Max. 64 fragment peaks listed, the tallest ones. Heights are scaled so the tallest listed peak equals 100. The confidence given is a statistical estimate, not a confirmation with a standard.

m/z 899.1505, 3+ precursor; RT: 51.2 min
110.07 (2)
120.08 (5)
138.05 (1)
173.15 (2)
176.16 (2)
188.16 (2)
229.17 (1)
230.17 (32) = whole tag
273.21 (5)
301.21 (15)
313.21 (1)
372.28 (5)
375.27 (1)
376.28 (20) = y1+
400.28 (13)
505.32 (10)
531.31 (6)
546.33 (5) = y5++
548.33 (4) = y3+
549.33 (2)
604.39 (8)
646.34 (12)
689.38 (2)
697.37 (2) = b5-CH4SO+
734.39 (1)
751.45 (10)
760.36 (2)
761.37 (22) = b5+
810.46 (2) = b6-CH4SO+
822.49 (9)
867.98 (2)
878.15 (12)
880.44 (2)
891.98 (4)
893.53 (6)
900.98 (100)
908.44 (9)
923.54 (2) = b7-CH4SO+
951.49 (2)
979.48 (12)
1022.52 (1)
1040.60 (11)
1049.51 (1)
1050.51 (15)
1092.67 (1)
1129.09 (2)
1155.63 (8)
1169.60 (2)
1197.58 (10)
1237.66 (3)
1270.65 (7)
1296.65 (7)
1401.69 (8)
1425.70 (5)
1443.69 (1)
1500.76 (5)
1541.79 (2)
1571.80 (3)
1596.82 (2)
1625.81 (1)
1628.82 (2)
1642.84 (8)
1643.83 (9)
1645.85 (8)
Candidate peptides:
#1 (tmt)-M(ox)GPTELLIEMEDWK(tmt)GDK(tmt) | 90%
Mods: a TMT 6/10/11-plex tag on the N-terminus, oxidation on M1, a TMT 6/10/11-plex tag on K14 and a TMT 6/10/11-plex tag on K17
Cleavages seen: 4 of 16
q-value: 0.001
Source protein: Fibrinogen beta chain (FGB, P02675)
Protein positions: 335-351
Species: Homo sapiens

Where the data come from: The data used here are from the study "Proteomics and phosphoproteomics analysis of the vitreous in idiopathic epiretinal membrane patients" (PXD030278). The sample derives from Homo sapiens. Sample details: material: vitreous humor. For digestion, trypsin was used. The fragmentation method was HCD, and the measurements were made on Orbitrap Exploris 480.